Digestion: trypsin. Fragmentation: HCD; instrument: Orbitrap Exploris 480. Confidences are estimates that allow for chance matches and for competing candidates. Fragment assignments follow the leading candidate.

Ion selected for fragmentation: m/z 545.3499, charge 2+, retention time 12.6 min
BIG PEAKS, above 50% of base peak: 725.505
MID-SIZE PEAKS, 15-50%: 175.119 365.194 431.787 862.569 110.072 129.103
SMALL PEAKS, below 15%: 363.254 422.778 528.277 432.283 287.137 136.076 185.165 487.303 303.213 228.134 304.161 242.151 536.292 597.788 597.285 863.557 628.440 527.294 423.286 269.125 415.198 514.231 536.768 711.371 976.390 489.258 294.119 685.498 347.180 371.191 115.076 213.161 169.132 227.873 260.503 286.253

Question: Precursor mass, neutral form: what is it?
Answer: First m/z − 1.00728, then × 2: 1088.685 Da.

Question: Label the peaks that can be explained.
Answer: 110.072 is imm(H), 175.119 is y1, 185.165 is internal VL-CO, 213.161 is internal VL, 228.134 is b2, 303.213 is y2, 347.180 is b3-H2O, 363.254 is y6²⁺, 365.194 is b3, 431.787 is y7²⁺, 487.303 is y8-NH3²⁺, 628.440 is y5, 725.505 is y6, 862.569 is y7

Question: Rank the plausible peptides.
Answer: VQHPVLLKR
Assignment confidence: almost certain, 99%

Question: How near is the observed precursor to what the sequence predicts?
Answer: The m/z calculates to 545.3482, so the error is +3.1 ppm.